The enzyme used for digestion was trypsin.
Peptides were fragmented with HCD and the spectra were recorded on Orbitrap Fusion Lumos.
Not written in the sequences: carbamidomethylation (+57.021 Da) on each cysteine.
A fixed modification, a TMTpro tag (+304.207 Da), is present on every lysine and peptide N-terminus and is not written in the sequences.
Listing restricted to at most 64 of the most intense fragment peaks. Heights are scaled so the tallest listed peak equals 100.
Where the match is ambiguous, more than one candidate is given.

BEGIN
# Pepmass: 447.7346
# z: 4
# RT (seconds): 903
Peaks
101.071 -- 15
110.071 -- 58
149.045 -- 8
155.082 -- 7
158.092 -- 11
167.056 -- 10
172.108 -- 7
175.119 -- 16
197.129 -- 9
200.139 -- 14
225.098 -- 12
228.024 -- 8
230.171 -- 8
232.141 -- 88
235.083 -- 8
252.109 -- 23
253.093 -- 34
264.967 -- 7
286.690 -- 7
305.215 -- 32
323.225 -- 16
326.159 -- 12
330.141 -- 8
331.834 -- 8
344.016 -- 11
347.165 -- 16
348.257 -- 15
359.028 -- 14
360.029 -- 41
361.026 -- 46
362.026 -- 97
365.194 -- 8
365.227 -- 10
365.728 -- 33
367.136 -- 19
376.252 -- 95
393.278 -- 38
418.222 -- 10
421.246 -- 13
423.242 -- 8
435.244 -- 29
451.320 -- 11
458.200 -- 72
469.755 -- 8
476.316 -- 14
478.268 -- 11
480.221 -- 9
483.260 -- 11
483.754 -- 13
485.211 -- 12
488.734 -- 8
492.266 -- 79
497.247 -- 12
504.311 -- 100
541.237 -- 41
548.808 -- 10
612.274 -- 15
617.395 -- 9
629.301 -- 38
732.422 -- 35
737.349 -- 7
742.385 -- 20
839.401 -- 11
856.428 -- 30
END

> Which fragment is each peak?
175.119,y1
232.141,y2
376.252,b1
504.311,b2
617.395,b3
732.422,b4
435.244,b5²⁺
492.266,b6²⁺
548.808,b7²⁺
158.092,y1-NH3
483.260,b6-H2O²⁺
483.754,b6-NH3²⁺
348.257,a1
476.316,a2
365.194,int HNI
367.136,int N[Deamidated]HN
480.221,int IN[Deamidated]HN
101.071,immonium Q
110.071,immonium H
305.215,whole tag

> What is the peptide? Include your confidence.
AQIN[Deamidated]HNIAM[Oxidation]QNGR
Assignment confidence: 0.85
Close rivals: AQINHNIAM[Oxidation]QN[Deamidated]GR, probability 0.10
Same sequence; the site is what is uncertain.

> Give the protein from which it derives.
Myozenin-2 (Myoz2, Q9JJW5), residues 79 to 91.

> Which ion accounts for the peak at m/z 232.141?
m/z 232.141 is y2: the last 2 residues (GR), charge 1+.